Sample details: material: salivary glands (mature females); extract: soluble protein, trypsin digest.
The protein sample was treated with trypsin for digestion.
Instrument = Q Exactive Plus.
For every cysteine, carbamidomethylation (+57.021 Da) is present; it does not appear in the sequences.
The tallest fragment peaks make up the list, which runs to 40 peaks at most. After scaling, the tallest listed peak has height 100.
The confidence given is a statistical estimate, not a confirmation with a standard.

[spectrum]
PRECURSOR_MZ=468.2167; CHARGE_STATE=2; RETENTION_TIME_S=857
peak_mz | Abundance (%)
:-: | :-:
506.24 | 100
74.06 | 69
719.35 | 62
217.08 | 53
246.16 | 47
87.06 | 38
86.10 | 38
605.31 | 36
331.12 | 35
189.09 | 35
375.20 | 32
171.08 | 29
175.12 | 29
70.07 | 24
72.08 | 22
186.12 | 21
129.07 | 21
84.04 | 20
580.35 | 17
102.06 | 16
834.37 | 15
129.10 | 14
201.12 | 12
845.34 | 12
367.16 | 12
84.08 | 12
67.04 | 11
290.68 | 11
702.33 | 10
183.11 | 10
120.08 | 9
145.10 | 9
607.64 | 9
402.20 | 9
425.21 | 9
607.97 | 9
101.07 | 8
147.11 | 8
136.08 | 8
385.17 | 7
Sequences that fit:
  TDNVMEAR (0.99)
Modifications: none; Molecular formula: C36H62N12O15S; Precursor error: +1.1 ppm; Explained intensity: 65%; Bond coverage: 7 of 7
Matched peaks: V immonium = 72.08, a1 = 74.06, E-H2O immonium = 84.04, N immonium = 87.06, E immonium = 102.06, y1 = 175.12, a2 = 189.09, b2 = 217.08, y2 = 246.16, b3 = 331.12, y3 = 375.20, y4 = 506.24, y5 = 605.31, y6-NH3 = 702.33, y6 = 719.35, y7 = 834.37